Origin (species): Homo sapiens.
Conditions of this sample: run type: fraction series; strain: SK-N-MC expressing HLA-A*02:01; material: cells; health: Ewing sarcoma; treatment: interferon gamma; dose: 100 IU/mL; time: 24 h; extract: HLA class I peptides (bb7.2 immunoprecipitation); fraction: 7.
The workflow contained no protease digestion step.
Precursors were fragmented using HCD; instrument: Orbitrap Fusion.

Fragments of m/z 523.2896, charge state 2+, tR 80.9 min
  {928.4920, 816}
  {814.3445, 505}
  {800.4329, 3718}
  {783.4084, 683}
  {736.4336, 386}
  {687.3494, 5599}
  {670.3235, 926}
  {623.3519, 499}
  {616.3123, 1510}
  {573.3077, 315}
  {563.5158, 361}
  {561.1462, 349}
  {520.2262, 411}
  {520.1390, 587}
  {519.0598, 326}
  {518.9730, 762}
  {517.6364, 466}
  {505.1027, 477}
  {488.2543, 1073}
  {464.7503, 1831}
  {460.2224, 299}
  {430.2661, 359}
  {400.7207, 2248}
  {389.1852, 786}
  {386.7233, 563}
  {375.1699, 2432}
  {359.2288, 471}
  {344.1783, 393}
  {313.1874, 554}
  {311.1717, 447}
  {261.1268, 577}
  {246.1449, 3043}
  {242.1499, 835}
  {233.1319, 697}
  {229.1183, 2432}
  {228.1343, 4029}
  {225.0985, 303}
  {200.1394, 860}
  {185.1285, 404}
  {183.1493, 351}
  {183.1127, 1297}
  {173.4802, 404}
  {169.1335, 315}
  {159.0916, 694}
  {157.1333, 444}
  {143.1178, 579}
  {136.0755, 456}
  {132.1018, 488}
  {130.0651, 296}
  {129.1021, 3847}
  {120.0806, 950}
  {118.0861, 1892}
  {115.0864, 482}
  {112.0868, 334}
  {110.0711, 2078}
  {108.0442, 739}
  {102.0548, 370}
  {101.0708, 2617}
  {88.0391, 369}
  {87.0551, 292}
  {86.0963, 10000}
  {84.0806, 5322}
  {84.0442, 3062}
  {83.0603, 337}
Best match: NLM[+15.9949]IQAIQV
Posterior probability: 70%
Lower-ranked matches: M[+15.9949]VQLQALQV (30%)
More than one sequence is compatible with the scan.
What each peak is, taking the likeliest candidate:
  {928.4920, 816} (b(8))
  {814.3445, 505} (unassigned)
  {800.4329, 3718} (b(7))
  {783.4084, 683} (b(7)-NH3)
  {736.4336, 386} (b(7)-CH4SO)
  {687.3494, 5599} (b(6))
  {670.3235, 926} (b(6)-NH3)
  {623.3519, 499} (b(6)-CH4SO)
  {616.3123, 1510} (b(5))
  {573.3077, 315} (unassigned)
  {563.5158, 361} (unassigned)
  {561.1462, 349} (unassigned)
  {520.2262, 411} (unassigned)
  {520.1390, 587} (unassigned)
  {519.0598, 326} (unassigned)
  {518.9730, 762} (unassigned)
  {517.6364, 466} (unassigned)
  {505.1027, 477} (unassigned)
  {488.2543, 1073} (b(4))
  {464.7503, 1831} (unassigned)
  {460.2224, 299} (int M[+15.9949]IQA)
  {430.2661, 359} (y(4))
  {400.7207, 2248} (unassigned)
  {389.1852, 786} (int M[+15.9949]IQ)
  {386.7233, 563} (unassigned)
  {375.1699, 2432} (b(3))
  {359.2288, 471} (y(3))
  {344.1783, 393} (unassigned)
  {313.1874, 554} (int IQA)
  {311.1717, 447} (b(3)-CH4SO)
  {261.1268, 577} (int LM[+15.9949])
  {246.1449, 3043} (y(2))
  {242.1499, 835} (int IQ)
  {233.1319, 697} (int LM[+15.9949]-CO)
  {229.1183, 2432} (y(2)-NH3)
  {228.1343, 4029} (b(2))
  {225.0985, 303} (unassigned)
  {200.1394, 860} (a(2))
  {185.1285, 404} (int AI)
  {183.1493, 351} (unassigned)
  {183.1127, 1297} (unassigned)
  {173.4802, 404} (unassigned)
  {169.1335, 315} (unassigned)
  {159.0916, 694} (unassigned)
  {157.1333, 444} (int AI-CO)
  {143.1178, 579} (unassigned)
  {136.0755, 456} (unassigned)
  {132.1018, 488} (unassigned)
  {130.0651, 296} (unassigned)
  {129.1021, 3847} (unassigned)
  {120.0806, 950} (unassigned)
  {118.0861, 1892} (y(1))
  {115.0864, 482} (unassigned)
  {112.0868, 334} (unassigned)
  {110.0711, 2078} (unassigned)
  {108.0442, 739} (unassigned)
  {102.0548, 370} (unassigned)
  {101.0708, 2617} (imm Q)
  {88.0391, 369} (unassigned)
  {87.0551, 292} (a(1))
  {86.0963, 10000} (imm L/I)
  {84.0806, 5322} (unassigned)
  {84.0442, 3062} (imm Q-NH3)
  {83.0603, 337} (unassigned)